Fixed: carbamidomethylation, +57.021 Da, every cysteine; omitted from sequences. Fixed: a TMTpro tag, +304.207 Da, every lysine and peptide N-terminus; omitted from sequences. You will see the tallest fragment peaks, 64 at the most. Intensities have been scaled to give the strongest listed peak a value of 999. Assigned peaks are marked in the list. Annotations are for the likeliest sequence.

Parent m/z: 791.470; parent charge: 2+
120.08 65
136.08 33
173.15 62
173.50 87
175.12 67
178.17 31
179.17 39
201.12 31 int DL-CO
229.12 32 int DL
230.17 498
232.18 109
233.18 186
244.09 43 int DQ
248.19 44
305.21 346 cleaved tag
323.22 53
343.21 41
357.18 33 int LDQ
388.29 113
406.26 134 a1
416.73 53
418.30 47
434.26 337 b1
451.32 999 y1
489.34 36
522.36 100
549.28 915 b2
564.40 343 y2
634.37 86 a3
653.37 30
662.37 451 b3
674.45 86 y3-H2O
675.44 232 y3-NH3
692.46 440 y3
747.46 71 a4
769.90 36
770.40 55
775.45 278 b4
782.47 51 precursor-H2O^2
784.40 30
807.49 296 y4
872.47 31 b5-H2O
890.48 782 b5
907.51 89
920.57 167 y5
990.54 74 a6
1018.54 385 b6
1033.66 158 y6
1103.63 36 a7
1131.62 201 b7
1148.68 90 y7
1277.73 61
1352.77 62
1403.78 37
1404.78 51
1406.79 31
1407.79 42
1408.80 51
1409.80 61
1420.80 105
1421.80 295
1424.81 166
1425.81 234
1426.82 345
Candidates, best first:
* EDLLDQLK (confidence 99%)
Mods: only the fixed ones
Matched intensity: 67%
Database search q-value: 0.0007

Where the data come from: Organism of origin: Rattus norvegicus. The sample: material: whole brain. enzyme=trypsin. Spectra were recorded on Orbitrap Fusion using HCD fragmentation.